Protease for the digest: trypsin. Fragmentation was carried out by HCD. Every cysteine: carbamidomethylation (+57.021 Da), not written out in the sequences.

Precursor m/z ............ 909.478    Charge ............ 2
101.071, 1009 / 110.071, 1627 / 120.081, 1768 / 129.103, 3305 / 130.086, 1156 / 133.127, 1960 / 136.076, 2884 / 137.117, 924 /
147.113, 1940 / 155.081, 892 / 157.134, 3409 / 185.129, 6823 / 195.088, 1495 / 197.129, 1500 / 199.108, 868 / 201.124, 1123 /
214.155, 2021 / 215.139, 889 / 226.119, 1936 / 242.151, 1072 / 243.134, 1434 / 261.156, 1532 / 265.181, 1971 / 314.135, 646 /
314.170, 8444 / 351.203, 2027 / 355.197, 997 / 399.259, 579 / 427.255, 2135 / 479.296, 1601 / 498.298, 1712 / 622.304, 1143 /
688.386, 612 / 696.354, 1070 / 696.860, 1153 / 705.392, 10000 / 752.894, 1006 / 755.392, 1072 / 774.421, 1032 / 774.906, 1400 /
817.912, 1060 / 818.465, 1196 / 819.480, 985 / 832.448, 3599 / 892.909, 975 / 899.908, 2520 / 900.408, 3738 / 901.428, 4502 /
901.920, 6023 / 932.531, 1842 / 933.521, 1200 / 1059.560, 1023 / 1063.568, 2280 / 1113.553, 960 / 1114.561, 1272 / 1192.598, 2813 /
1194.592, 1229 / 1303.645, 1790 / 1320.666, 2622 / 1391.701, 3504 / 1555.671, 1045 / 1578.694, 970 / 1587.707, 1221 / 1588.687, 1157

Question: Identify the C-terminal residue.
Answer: Lysine (K).

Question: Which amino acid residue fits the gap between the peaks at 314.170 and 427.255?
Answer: That is a gap of 113.085, so it matches leucine or isoleucine (L/I) (residue mass 113.084).

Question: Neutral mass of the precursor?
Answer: Evaluating 2 × (m/z − 1.00728) gives 1816.941 Da.

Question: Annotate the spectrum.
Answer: 705.392 is y6 | 314.170 is b3 | 185.129 is b2 | 1391.701 is y12 | 157.134 is a2 | 129.103 is y1-H2O | 1192.598 is y10 | 1320.666 is y11 | 1063.568 is y9 | 427.255 is b4 | 351.203 is y3 | 147.113 is y1 | 932.531 is y8 | 1303.645 is y11-NH3 | 120.081 is Imm-F | 498.298 is b5 | 479.296 is y4 | 243.134 is LE internal | 1114.561 is b10 iso1 | 818.465 is y7 | 130.086 is y1-NH3 | 696.860 is y12²⁺ iso1 | 755.392 is b7 | 696.354 is y12²⁺ | 101.071 is Imm-Q | 752.894 is y13²⁺ | 355.197 is PEK internal | 1113.553 is b10 | 215.139 is LE-CO internal | 399.259 is a4

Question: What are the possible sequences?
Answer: ALEIAQEMNIPEKGFK - firm

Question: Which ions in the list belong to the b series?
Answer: b2, b3, b4, b5, b7 and b10.

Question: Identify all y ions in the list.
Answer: y1, y3, y4, y6, y7, y8, y9, y10, y11, y12 and y13.

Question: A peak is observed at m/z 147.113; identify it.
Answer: m/z 147.113 = y1; the last residue (K), charge 1+.

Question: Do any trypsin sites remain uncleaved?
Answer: Number missed: 1, directly after K13.